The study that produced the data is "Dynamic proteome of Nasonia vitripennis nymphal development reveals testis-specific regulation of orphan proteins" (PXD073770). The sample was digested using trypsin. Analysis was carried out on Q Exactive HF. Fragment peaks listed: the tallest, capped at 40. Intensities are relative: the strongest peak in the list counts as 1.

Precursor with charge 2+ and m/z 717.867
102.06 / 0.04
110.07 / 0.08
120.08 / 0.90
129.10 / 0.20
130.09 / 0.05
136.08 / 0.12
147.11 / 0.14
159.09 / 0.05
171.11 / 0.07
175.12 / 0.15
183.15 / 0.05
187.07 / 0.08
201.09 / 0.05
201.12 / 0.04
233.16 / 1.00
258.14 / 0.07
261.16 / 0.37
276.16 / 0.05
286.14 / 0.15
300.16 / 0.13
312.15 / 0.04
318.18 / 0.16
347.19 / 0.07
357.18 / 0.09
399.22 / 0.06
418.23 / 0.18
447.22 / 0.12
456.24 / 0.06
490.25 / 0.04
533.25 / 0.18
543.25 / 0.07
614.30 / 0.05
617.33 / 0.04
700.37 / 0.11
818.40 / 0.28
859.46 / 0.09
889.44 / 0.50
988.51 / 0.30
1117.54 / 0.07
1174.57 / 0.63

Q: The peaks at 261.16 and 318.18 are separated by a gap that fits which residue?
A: With a residue mass of 57.02, glycine (G) matches the gap of 57.02.

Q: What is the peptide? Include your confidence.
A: FLGEVAVWDAAEK (confidence 0.99)

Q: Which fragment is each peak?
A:
147.11  y1+
276.16  y2+
347.19  y3+
418.23  y4+
533.25  y5+
818.40  y7+
889.44  y8+
988.51  y9+
1117.54  y10+
1174.57  y11+
261.16  b2+
318.18  b3+
447.22  b4+
617.33  b6+
129.10  y1-H2O+
130.09  y1-NH3+
258.14  y2-H2O+
233.16  a2+
171.11  internal LG
187.07  internal GE
201.09  internal AE
286.14  internal GEV
300.16  internal LGE
357.18  internal GEVA
399.22  internal LGEV
102.06  immonium E
120.08  immonium F
159.09  immonium W

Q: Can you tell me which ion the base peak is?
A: The identity of the m/z 233.16 peak is a2+: the first 2 residues (FL), charge 1+, minus CO.